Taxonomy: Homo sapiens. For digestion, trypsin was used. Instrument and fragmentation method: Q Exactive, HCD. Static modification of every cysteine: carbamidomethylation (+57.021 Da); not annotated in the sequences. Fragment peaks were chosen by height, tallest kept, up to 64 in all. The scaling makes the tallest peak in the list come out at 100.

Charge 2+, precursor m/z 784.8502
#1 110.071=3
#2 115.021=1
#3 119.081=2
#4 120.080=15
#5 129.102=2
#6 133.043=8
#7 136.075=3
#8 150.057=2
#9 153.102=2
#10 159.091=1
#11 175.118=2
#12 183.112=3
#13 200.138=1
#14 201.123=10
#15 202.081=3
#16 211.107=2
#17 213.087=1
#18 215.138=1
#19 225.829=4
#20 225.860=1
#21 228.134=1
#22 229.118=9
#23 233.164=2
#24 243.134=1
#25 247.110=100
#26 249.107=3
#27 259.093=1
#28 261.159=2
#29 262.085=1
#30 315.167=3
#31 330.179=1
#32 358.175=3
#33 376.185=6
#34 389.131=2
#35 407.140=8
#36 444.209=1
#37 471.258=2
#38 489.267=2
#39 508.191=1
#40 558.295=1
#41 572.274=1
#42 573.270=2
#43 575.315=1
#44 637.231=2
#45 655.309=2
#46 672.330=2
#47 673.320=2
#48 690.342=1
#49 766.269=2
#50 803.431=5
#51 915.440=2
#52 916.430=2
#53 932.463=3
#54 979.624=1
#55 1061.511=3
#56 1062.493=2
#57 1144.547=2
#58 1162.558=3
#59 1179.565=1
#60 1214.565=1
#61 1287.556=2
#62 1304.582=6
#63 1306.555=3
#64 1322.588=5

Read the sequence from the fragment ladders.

Precursor m/z = 784.8502, charge = 2+, neutral mass = 1567.686 Da.

Here is the y series, read from the C-terminus and starting from water plus a proton (19.018):
y1 150.057: +131.039 = M
y2 247.110: +97.053 = P
y3 407.140: +160.030 = C(+57.02)
y4 508.191: +101.051 = T
y5 637.231: +129.040 = E
y6 766.269: +129.038 = E
Gap between the last y ion and the whole peptide (MH+): 802.42 = residues not identified by this step

b ions, from the N-terminus, starting at a proton (1.007):
b2 229.118: +228.111 = perhaps D + L/I, or E + V, or M + P (order unknown)
b3 376.185: +147.067 = F
b4 489.267: +113.082 = L/I
b6 690.342: +201.075 = perhaps N + S (order unknown)
b7 803.431: +113.089 = L/I
b8 932.463: +129.032 = E
b9 1061.511: +129.048 = E
b10 1162.558: +101.047 = T
b11 1322.588: +160.030 = C(+57.02)
The last b ion falls 228.09 short of MH+ minus water, which corresponds to perhaps D + L/I, or E + V, or M + P, or N + N (order unknown)

Putting the steps together: (228.111 Da)FL(201.075 Da)LEETCPM. This is not a full sequence. L is written for L/I.

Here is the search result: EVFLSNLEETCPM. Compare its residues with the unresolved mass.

- EV: calculated 228.111, observed 228.111
- SN: calculated 201.075, observed 201.075
The whole peptide comes to 1567.690 Da, against 1567.686 measured.

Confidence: confident, 99%
Fragment ions: 150.057 y1, 247.110 y2, 407.140 y3, 508.191 y4, 637.231 y5, 766.269 y6, 229.118 b2, 376.185 b3, 489.267 b4, 690.342 b6, 803.431 b7, 932.463 b8, 1061.511 b9, 1162.558 b10, 1322.588 b11, 389.131 y3-H2O, 211.107 b2-H2O, 358.175 b3-H2O, 471.258 b4-H2O, 558.295 b5-H2O, 672.330 b6-H2O, 673.320 b6-NH3, 915.440 b8-NH3, 1144.547 b10-H2O, 1304.582 b11-H2O, 201.123 a2, 200.138 NL-CO internal, 202.081 SN internal, 215.138 LE-CO internal, 228.134 NL internal, 233.164 FL-CO internal, 243.134 LE internal, 259.093 EE internal, 261.159 FL internal, 262.085 TC internal, 315.167 LSN internal, 444.209 SNLE internal, 120.080 immonium F, 133.043 immonium C(cam)